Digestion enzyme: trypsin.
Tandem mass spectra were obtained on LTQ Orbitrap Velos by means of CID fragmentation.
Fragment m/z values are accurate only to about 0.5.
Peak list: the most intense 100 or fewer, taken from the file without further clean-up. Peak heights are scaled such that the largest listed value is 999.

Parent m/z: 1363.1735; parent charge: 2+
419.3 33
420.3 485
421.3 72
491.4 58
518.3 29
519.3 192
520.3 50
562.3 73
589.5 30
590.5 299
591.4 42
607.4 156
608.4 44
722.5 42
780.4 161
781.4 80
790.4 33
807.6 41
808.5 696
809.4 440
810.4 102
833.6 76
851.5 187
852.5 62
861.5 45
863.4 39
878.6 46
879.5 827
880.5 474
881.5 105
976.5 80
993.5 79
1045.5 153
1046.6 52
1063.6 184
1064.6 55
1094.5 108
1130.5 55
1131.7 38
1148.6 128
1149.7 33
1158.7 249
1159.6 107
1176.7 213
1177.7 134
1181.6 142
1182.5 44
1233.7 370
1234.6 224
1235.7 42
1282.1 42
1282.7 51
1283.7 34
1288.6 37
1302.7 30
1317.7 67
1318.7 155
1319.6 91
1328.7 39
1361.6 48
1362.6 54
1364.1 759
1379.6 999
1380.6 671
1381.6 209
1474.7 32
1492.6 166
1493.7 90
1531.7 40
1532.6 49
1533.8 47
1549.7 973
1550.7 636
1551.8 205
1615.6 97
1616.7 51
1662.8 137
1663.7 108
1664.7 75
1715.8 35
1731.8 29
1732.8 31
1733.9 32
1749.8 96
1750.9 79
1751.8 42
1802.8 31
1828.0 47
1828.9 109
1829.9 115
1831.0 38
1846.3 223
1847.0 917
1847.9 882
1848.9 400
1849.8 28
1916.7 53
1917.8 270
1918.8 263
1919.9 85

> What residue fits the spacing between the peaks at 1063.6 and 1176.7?
Taking the difference yields 113.1, in agreement with leucine or isoleucine (L/I), residue mass 113.1.

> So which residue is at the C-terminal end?
Arginine (R).

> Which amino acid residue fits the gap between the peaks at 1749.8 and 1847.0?
The gap equals 97.2 and corresponds to proline (P), which has a residue mass of 97.1.

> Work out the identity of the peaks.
{"562.3": "y5", "722.5": "y6", "993.5": "y9", "1094.5": "y10", "1181.6": "y11", "1282.7": "y12", "1379.6": "y13", "1492.6": "y14", "1549.7": "y15", "1662.8": "y16", "1749.8": "y17", "1847.0": "y18", "1917.8": "y19", "420.3": "b1", "519.3": "b2", "590.5": "b3", "808.5": "b4", "879.5": "b5", "976.5": "b6", "1063.6": "b7", "1176.7": "b8", "1233.7": "b9", "863.4": "y8-NH3", "1474.7": "y14-H2O", "1531.7": "y15-H2O", "1731.8": "y17-H2O", "1828.9": "y18-H2O", "790.4": "b4-H2O", "861.5": "b5-H2O", "1045.5": "b7-H2O", "1158.7": "b8-H2O", "1328.7": "b10-H2O", "1828.0": "b15-H2O", "491.4": "a2", "780.4": "a4", "851.5": "a5", "1148.6": "a8", "1318.7": "a10", "421.3": "b1+i", "520.3": "b2+i", "1046.6": "b7-H2O+i", "1064.6": "b7+i", "1159.6": "b8-H2O+i", "1177.7": "b8+i", "1182.5": "y11+i", "1234.6": "b9+i", "1283.7": "y12+i", "1380.6": "y13+i", "1493.7": "y14+i", "1550.7": "y15+i", "1663.7": "y16+i", "1750.9": "y17+i", "1829.9": "y18-H2O+i", "1847.9": "y18+i", "1918.8": "y19+i"}

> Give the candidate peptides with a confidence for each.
{"[iTRAQ8plex]-DVAW[Dioxidation]APSIGLPTSTIASC[Carbamidomethyl]SQDGR": "high"}

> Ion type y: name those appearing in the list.
y5, y6, y9, y10, y11, y12, y13, y14, y15, y16, y17, y18 and y19.

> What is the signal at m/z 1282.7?
mz=1282.7; ion=y12; description=the last 12 residues (TSTIASCSQDGR), charge 1+

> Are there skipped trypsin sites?
The peptide contains none.

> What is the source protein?
Protein SEC13 homolog (Sec13, Q5XFW8, Rattus norvegicus), residues 217 to 239.